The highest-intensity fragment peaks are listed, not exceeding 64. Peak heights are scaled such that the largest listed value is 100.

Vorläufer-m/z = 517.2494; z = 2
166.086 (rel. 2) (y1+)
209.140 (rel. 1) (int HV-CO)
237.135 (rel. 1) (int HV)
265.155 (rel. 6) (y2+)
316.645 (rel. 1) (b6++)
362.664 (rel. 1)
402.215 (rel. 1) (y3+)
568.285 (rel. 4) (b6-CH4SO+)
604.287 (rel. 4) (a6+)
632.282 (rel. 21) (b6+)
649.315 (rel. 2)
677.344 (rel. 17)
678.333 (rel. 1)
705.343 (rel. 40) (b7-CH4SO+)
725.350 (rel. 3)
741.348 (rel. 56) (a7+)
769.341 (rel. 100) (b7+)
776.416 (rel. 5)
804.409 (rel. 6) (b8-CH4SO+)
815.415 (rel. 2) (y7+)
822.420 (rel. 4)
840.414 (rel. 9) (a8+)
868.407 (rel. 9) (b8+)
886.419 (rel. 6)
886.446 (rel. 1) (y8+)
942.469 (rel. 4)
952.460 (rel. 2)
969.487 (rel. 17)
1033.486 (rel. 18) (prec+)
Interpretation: M[Oxidation]AERGAHVF
ID confidence: confident, 99%
Other candidates: none in contention
PTMs: oxidation on M1
Formula: C44H68N14O13S
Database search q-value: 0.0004
Taxon: Homo sapiens
Precursor neutral mass: 1032.484 Da
Stretches of unproven order: E3-A6

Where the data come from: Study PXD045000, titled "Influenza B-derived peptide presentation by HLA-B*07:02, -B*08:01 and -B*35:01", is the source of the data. The sample was prepared from Homo sapiens. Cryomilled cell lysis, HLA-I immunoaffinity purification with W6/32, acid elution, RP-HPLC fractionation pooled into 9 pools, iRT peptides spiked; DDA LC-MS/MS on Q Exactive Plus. Experimental condition: strain: C1R.B*35:01; material: B-lymphoblastoid cells; genotype: transfected with HLA-B*35:01; treatment: uninfected; extract: HLA class I peptides immunopurified with W6/32 antibody; fraction: pool 4. The experiment did not involve protease digestion of the sample.